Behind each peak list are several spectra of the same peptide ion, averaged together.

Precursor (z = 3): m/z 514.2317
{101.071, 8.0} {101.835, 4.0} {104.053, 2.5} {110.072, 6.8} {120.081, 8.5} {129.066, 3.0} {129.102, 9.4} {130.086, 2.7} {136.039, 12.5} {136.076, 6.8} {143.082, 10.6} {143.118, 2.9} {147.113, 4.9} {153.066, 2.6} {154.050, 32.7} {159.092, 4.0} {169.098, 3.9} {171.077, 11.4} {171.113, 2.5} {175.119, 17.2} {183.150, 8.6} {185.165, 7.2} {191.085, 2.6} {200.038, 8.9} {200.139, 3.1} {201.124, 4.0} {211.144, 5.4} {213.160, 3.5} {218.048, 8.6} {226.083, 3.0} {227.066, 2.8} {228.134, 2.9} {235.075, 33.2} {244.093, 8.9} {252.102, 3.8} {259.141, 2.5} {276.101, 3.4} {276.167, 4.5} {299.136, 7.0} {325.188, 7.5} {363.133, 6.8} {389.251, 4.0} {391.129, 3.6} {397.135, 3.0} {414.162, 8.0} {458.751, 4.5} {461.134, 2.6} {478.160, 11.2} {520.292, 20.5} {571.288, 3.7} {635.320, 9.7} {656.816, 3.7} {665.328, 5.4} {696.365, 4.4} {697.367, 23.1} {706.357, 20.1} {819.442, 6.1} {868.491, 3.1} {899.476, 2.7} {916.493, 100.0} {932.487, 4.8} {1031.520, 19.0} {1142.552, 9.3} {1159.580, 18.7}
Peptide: M[Oxidation]SM[Oxidation]QDPIADMLTR (99%)
Modifications: oxidation on M1 and oxidation on M3; Share of listed intensity explained: 58%; Bonds covered: 11 of 12
What each peak is: 916.49 (y8) | 235.08 (b2) | 520.29 (y4) | 706.36 (y6) | 1031.52 (y9) | 1159.58 (y10) | 175.12 (y1) | 171.08 (b2-CH4SO) | 478.16 (SM[Oxidation]QD internal) | 635.32 (y5) | 1142.55 (y10-NH3) | 244.09 (QD internal) | 183.15 (PI-CO internal) | 101.07 (Imm-Q) | 363.13 (SM[Oxidation]Q internal) | 819.44 (y7) | 211.14 (PI internal) | 458.75 (y8++) | 276.17 (y2) | 389.25 (y3) | 571.29 (y10-H2O++) | 391.13 (M[Oxidation]QD internal) | 276.10 (M[Oxidation]Q internal) | 104.05 (Imm-M) | 259.14 (y2-NH3)

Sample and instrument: Origin (species): Escherichia coli. Fragmentation used: HCD.